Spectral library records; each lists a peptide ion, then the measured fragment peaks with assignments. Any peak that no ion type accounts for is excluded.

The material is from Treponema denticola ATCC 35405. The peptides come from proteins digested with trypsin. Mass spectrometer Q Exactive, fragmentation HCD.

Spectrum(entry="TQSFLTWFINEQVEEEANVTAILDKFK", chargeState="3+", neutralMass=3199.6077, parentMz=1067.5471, peaks=[
    (120.08, 43, "imm F"),
    (129.10, 39, "y1-H2O"),
    (147.11, 13, "y1"),
    (159.09, 28, "imm W"),
    (197.13, 11, "internal-LT-H2O"),
    (207.11, 20, "internal-SF-CO"),
    (212.10, 14, "b2-H2O"),
    (213.09, 11, "b2-NH3"),
    (215.14, 12, "internal-LT"),
    (216.10, 10, "internal-QS"),
    (228.13, 15, "internal-IN"),
    (230.11, 100, "b2"),
    (233.17, 17, "internal-FL-CO"),
    (235.11, 28, "internal-SF"),
    (244.09, 20, "internal-NE"),
    (244.13, 13, "internal-DK"),
    (260.14, 11, "internal-TW-CO"),
    (261.16, 15, "internal-FL"),
    (288.13, 35, "internal-TW"),
    (294.18, 18, "y2"),
    (299.14, 51, "b3-H2O"),
    (306.16, 12, "internal-WF-CO"),
    (317.15, 35, "b3"),
    (334.15, 12, "internal-WF"),
    (348.19, 13, "internal-SFL"),
    (357.18, 14, "internal-INE"),
    (372.15, 28, "internal-NEQ"),
    (375.20, 10, "internal-FIN"),
    (422.28, 24, "y3"),
    (435.20, 22, "internal-TWF"),
    (446.20, 21, "b4-H2O"),
    (449.24, 11, "internal-SFLT"),
    (471.22, 11, "internal-NEQV"),
    (537.30, 22, "y4"),
    (650.39, 33, "y5"),
    (763.48, 20, "y6"),
    (834.51, 15, "y7"),
    (935.56, 33, "y8"),
    (1034.63, 10, "y9"),
    (1148.67, 15, "y10"),
    (1219.71, 19, "y11"),
    (1348.75, 13, "y12"),
    (1477.79, 11, "y13"),
    (1478.79, 12, "y13 M+1"),
    (1606.84, 22, "y14")
])
Assignment confidence: firm

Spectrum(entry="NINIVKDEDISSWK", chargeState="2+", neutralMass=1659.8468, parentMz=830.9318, peaks=[
    (129.10, 53, "y1-H2O"),
    (130.09, 22, "y1-NH3"),
    (147.11, 35, "y1"),
    (159.09, 35, "imm W"),
    (183.11, 22, "internal-IS-H2O"),
    (200.14, 100, "a2"),
    (201.12, 9, "internal-IS"),
    (211.11, 7, "b2-NH3"),
    (228.13, 81, "b2"),
    (314.18, 12, "a3"),
    (325.15, 10, "b3-NH3"),
    (333.19, 17, "y2"),
    (342.18, 57, "b3"),
    (420.23, 11, "y3"),
    (455.26, 15, "b4"),
    (507.26, 18, "y4"),
    (620.34, 12, "y5"),
    (735.37, 7, "y6"),
    (864.41, 8, "y7"),
    (979.44, 19, "y8"),
    (1107.53, 23, "y9"),
    (1206.60, 24, "y10"),
    (1433.73, 8, "y12")
])
Assignment confidence: firm

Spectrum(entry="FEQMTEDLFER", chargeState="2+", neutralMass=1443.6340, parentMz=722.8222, peaks=[
    (120.08, 100, "imm F"),
    (158.09, 3, "y1-NH3"),
    (175.12, 28, "y1"),
    (240.10, 8, "internal-EQ-H2O"),
    (249.12, 42, "a2"),
    (258.11, 4, "internal-EQ"),
    (261.16, 5, "internal-LF"),
    (277.12, 22, "b2"),
    (287.14, 5, "y2-NH3"),
    (304.16, 6, "y2"),
    (346.12, 8, "internal-TED"),
    (405.18, 12, "b3"),
    (434.20, 5, "y3-NH3"),
    (451.23, 13, "y3"),
    (477.17, 3, "internal-MTED"),
    (564.31, 36, "y4"),
    (575.76, 6, "y9-H2O²⁺"),
    (679.34, 19, "y5"),
    (790.37, 3, "y6-H2O"),
    (808.38, 14, "y6"),
    (909.43, 35, "y7"),
    (1040.47, 27, "y8"),
    (1151.51, 12, "y9-NH3"),
    (1168.53, 10, "y9")
])
Assignment confidence: firm

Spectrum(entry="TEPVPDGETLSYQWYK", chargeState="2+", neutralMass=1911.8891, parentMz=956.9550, peaks=[
    (129.10, 7, "y1-H2O"),
    (130.09, 5, "y1-NH3"),
    (136.08, 11, "imm Y"),
    (147.11, 8, "y1"),
    (159.09, 8, "imm W"),
    (169.13, 100, "internal-PV-CO"),
    (197.13, 36, "internal-PV"),
    (203.10, 31, "a2"),
    (213.09, 18, "b2-H2O"),
    (231.10, 69, "b2"),
    (270.11, 12, "internal-PDG"),
    (288.12, 3, "internal-GET"),
    (292.13, 6, "internal-YQ"),
    (310.14, 6, "b3-H2O"),
    (310.18, 14, "y2"),
    (328.15, 25, "b3"),
    (379.16, 6, "internal-SYQ"),
    (399.15, 23, "internal-PDGE"),
    (399.22, 3, "a4"),
    (409.21, 4, "b4-H2O"),
    (427.22, 4, "b4"),
    (478.21, 5, "internal-YQW"),
    (496.26, 17, "y3"),
    (500.20, 8, "internal-PDGET"),
    (565.24, 4, "internal-SYQW"),
    (595.27, 9, "internal-PVPDGE"),
    (606.30, 5, "y4-H2O"),
    (607.29, 8, "y4-NH3"),
    (613.28, 8, "internal-PDGETL"),
    (624.31, 11, "y4"),
    (743.85, 10, "y12²⁺"),
    (787.38, 12, "y5"),
    (874.41, 21, "y6"),
    (987.49, 10, "y7"),
    (1088.54, 13, "y8"),
    (1274.61, 15, "y10"),
    (1389.63, 10, "y11"),
    (1468.67, 3, "y12-H2O"),
    (1486.69, 34, "y12")
])
Assignment confidence: firm

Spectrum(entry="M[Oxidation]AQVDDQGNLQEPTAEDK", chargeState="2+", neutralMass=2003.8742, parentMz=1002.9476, peaks=[
    (129.10, 9, "y1-H2O"),
    (130.09, 5, "y1-NH3"),
    (147.11, 9, "y1"),
    (173.09, 3, "internal-TA"),
    (181.10, 4, "internal-PT-H2O"),
    (187.11, 5, "internal-VD-CO"),
    (199.11, 6, "internal-PT"),
    (215.10, 15, "internal-VD"),
    (244.09, 4, "internal-DQ"),
    (244.13, 4, "y2-H2O"),
    (252.13, 5, "internal-PTA-H2O"),
    (258.11, 4, "internal-QE"),
    (262.14, 23, "y2"),
    (270.15, 5, "internal-PTA"),
    (330.13, 3, "internal-VDD"),
    (359.12, 3, "internal-DDQ"),
    (371.19, 5, "internal-LQE"),
    (373.17, 15, "y3-H2O"),
    (391.18, 11, "y3"),
    (399.19, 15, "internal-EPTA"),
    (462.22, 21, "y4"),
    (514.22, 19, "internal-PTAED"),
    (563.27, 8, "y5"),
    (642.31, 13, "y6-H2O"),
    (660.32, 100, "y6"),
    (771.35, 18, "y7-H2O"),
    (789.36, 15, "y7"),
    (899.41, 5, "y8-H2O"),
    (900.40, 12, "y8-NH3"),
    (917.42, 6, "y8"),
    (1030.50, 7, "y9"),
    (1144.55, 4, "y10"),
    (1201.57, 11, "y11"),
    (1312.61, 5, "y12-NH3"),
    (1559.68, 6, "y14")
])
Assignment confidence: firm